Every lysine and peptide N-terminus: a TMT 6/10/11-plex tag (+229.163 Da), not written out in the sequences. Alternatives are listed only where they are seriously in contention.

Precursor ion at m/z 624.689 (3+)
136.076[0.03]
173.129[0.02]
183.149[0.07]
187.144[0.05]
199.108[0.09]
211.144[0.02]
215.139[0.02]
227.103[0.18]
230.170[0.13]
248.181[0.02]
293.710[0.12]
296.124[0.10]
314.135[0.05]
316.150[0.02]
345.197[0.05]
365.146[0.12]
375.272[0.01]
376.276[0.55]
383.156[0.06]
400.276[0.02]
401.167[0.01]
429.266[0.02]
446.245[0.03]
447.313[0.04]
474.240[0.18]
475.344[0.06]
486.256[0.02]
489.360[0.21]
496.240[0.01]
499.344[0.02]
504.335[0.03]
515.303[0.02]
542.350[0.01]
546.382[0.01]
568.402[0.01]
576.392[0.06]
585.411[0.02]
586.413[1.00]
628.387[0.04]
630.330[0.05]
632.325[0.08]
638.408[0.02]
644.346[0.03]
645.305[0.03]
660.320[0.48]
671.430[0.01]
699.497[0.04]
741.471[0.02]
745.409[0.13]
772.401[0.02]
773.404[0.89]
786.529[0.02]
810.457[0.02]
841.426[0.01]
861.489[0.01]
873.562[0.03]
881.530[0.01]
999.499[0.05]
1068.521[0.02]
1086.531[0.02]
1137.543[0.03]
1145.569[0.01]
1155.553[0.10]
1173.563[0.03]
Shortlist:
1. DEWLPESSLPIK 0.99
Elemental formula: C81[13C]8H140N16[15N]2O25 | Bonds covered: 10 of 11 | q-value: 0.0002 | Protein: serine--tRNA ligase (SerRS, Q9VQL1) | Protein's organism: Drosophila melanogaster | Measured neutral mass: 1871.045 Da
Explained peaks:
y1 376.276
y2 489.360
y3 586.413
y3 2+ 293.710
y4 699.497
y5 786.529
y6 873.562
b1 345.197
b2 474.240
b3 660.320
b4 773.404
b6 999.499
b7 1086.531
b8 1173.563
y3-H2O 568.402
b7-H2O 1068.521
b8-H2O 1155.553
a2 446.245
a3 632.325
a4 745.409
a8 1145.569
int(LP-CO) 183.149
int(PE-CO) 199.108
int(LP) 211.144
int(PE) 227.103
int(PES-H2O) 296.124
int(PES) 314.135
int(PESS) 401.167
whole tag 230.170

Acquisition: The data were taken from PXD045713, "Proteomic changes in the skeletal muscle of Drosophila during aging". Sample: Drosophila melanogaster. Sample conditions: run type: fraction series; strain: w1118; material: thorax (skeletal muscle), male; mixed conditions: age 1 week and 8 weeks; fraction: 15. Digest: trypsin. Mass spectrometer Orbitrap Fusion, fragmentation HCD.